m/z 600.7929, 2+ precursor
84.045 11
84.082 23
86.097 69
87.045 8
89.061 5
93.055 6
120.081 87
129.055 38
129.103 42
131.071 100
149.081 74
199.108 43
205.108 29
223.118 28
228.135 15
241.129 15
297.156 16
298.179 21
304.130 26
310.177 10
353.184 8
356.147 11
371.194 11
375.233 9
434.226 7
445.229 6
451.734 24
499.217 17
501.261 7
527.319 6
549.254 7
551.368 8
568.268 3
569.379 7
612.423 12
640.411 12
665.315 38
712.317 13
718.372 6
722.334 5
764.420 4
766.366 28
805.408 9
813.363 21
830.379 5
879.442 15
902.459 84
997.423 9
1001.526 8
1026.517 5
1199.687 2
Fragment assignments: 310.177 = y2, 568.268 = y4, 665.315 = y5, 766.366 = y6, 879.442 = y7, 1026.517 = y8, 129.103 = y1-H2O, 304.130 = b3-H2O, 356.147 = internal PEE, 84.045 = imm. E-H2O, 84.082 = imm. K-NH3, 86.097 = imm. L/I, 120.081 = imm. F
Proposed sequence: SSFLTPEEYK (99%)
Chemical formula: C55H81N11O19
Error: +0.2 ppm
Intensity explained: 34%
Bond coverage: 6 of 9
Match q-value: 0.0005
From protein: V-type proton ATPase subunit (PF3D7_1464700, Q8IKJ0)
Protein positions: 22-31
Organism: Plasmodium falciparum
Observed mass: 1199.571 Da

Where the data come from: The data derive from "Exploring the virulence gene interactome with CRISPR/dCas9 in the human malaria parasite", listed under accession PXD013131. The sample is from Plasmodium falciparum 3D7. Sample conditions: strain: 3D7. Enzyme: trypsin. MS instrument: Q Exactive HF-X | fragmentation: HCD.